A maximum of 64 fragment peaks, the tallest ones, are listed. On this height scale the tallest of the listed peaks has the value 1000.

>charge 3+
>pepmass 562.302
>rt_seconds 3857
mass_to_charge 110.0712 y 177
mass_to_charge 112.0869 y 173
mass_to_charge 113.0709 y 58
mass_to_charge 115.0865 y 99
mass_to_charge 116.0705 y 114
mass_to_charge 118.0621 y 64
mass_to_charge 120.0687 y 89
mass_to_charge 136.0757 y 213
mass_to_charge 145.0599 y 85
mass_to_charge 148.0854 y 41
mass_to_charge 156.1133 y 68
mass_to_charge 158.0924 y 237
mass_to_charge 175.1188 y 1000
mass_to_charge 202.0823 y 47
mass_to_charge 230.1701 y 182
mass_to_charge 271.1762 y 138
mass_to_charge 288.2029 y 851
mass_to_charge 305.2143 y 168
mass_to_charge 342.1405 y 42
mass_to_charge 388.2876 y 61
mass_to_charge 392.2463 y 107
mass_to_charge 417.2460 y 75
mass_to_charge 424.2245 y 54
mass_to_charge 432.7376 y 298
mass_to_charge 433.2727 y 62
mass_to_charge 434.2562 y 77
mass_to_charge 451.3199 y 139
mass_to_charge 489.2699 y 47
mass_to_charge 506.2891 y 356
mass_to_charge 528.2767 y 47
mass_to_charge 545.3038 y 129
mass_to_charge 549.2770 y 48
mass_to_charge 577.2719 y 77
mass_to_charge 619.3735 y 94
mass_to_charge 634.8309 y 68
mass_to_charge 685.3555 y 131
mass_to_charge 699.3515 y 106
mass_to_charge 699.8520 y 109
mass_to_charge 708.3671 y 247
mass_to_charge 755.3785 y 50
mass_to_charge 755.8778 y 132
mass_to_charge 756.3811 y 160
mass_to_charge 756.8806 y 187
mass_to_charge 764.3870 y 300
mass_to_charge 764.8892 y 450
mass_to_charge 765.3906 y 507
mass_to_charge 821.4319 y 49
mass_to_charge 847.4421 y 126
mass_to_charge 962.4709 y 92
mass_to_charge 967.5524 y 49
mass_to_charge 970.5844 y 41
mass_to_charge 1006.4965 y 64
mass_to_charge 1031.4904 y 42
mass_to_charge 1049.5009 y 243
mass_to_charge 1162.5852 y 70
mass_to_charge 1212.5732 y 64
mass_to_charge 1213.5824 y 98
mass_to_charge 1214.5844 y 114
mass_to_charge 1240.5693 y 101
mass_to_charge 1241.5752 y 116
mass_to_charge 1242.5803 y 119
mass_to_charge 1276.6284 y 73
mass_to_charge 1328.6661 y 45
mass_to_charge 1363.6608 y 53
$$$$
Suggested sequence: (+304.21)-SNLSDRYQELR - firm, 99%
Molecular formula: C65[13C]7H118N20[15N]2O24
Calculated mass: 1683.8865 Da
Bonds covered: 9 of 10
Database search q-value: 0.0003
From protein: Vacuolar protein sorting-associated protein 37C (VPS37C, A5D8V6)
Residues: 65-75
Protein's organism: Homo sapiens
Measured neutral mass: 1683.884 Da
Residues whose order the peaks leave open: S4-D5
Assigned peaks: 175.1188 y1 | 288.2029 y2 | 417.2460 y3 | 545.3038 y4 | 708.3671 y5 | 432.7376 y6++ | 392.2463 b1 | 506.2891 b2 | 619.3735 b3 | 821.4319 b5 | 489.2699 b6++ | 634.8309 b8++ | 699.3515 b9++ | 158.0924 y1-NH3 | 271.1762 y2-NH3 | 528.2767 y4-NH3 | 847.4421 y6-NH3 | 424.2245 y6-NH3++ | 962.4709 y7-NH3 | 1049.5009 y8-NH3 | 1162.5852 y9-NH3 | 1276.6284 y10-NH3 | 577.2719 internal-RYQE | 112.0869 imm R-NH3 | 136.0757 imm Y | 305.2143 whole tag | 699.8520 b9++ iso1

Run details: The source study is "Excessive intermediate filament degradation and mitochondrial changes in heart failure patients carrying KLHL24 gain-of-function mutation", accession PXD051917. This one is from Homo sapiens. Digest: trypsin. Instrument: Orbitrap Exploris 480; fragmentation: HCD.